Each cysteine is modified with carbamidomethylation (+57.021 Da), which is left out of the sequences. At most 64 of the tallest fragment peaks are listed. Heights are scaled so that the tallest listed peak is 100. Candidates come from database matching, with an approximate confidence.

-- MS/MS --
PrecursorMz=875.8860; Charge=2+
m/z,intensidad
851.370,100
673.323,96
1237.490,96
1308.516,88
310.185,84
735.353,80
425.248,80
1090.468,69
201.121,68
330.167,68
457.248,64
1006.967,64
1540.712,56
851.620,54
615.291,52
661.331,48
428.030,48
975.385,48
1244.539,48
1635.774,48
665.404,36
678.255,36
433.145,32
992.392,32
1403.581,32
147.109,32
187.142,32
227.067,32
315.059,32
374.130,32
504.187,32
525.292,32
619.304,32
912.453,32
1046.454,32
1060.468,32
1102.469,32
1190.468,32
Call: DITLAM(ox)DCAASEFYK
Confidence in the match: 90%
Modifications: oxidation on M6 | Molecular formula: C75H115N17O27S2 | Theoretical neutral mass: 1749.7590 Da | Share of listed intensity explained: 43% | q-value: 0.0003 | Source protein: Enolase (eno, P0A6Q1) | Residues: 240-254 | Protein's organism: Escherichia coli | Order taken from the database: I2-T3, D7-A10, S11-E12, F13-K15
Peak labels:
673.323 y5
1237.490 y10
1308.516 y11
425.248 b4-H2O
1090.468 y9
201.121 a2
330.167 b3
457.248 y3
661.331 b6
1244.539 y11-CH4SO
1635.774 y14
1403.581 y12-H2O
1060.468 b10-H2O

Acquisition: Sampled organism(s): Escherichia coli. Protein cleavage by trypsin. Run on TripleTOF 5600.